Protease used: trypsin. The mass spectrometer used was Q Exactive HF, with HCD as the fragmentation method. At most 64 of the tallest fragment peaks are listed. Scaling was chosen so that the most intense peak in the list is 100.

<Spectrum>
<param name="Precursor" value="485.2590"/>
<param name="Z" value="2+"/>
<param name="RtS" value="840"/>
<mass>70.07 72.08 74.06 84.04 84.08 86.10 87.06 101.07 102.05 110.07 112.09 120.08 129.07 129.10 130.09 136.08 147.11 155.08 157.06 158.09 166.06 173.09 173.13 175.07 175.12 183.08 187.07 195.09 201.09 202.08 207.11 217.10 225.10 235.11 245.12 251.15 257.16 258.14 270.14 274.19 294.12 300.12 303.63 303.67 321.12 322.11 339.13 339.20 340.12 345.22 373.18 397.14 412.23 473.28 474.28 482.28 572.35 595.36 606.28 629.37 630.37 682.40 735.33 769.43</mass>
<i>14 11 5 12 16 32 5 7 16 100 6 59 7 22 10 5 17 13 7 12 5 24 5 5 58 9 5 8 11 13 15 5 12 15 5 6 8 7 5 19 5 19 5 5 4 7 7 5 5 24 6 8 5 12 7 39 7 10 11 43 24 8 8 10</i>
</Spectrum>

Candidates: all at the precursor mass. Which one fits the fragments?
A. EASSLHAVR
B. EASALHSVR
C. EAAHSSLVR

Candidate A, EASSLHAVR. Ion types: b and y; matched: 8 for A, 5 for B and 4 for C.

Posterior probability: 0.99
Peaks accounted for:
m/z 175.12: y1
m/z 274.19: y2
m/z 345.22: y3
m/z 482.28: y4
m/z 595.36: y5
m/z 682.40: y6
m/z 769.43: y7
m/z 201.09: b2
m/z 158.09: y1-NH3
m/z 257.16: y2-NH3
m/z 183.08: b2-H2O
m/z 102.05: a1
m/z 173.09: a2
m/z 157.06: int. SS-H2O
m/z 175.07: int. SS
m/z 251.15: int. LH
m/z 72.08: imm V
m/z 84.04: imm E-H2O
m/z 86.10: imm L/I
m/z 110.07: imm H
m/z 112.09: imm R-NH3
Likely interfering peptide: DSHGVAQVR/2 at m/z 484.75, with b3 340.12, y4 473.28, y5 572.35, y6 629.37